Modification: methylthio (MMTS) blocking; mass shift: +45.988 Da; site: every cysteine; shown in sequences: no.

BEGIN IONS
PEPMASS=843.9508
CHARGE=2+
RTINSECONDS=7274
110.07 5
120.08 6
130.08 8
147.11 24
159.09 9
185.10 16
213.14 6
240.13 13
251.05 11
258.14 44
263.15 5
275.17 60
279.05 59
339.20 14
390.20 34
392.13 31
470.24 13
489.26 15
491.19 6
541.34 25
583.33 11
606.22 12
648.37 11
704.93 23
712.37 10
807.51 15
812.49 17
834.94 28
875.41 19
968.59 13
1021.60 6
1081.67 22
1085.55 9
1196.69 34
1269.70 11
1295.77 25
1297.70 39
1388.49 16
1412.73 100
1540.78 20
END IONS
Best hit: CEIVDIRPLLVDQK (prob. 99%)
Theoretical neutral mass: 1685.8844 Da
Error: +1.5 ppm
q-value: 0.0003
Neutral mass: 1685.887 Da
Residues whose order the peaks leave open: C1-E2, P8-L9
Interpreted peaks:
147.11,y1
275.17,y2
390.20,y3
489.26,y4
812.49,y7
968.59,y8
1081.67,y9
541.34,y9²⁺
1196.69,y10
1295.77,y11
704.93,y12²⁺
279.05,b2
392.13,b3
491.19,b4
606.22,b5
875.41,b7
1085.55,b9
1297.70,b11
1412.73,b12
1540.78,b13
258.14,y2-NH3
251.05,a2
1269.70,a11
834.94,prec-H2O²⁺

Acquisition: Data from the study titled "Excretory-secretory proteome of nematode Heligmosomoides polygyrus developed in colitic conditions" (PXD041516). Species sampled: Heligmosomoides polygyrus bakeri. Sample details: material: excretory-secretory products; time: L4 stage (6 days post infection). Digestion enzyme: trypsin. The mass spectrometer used for acquisition was LTQ Orbitrap Elite.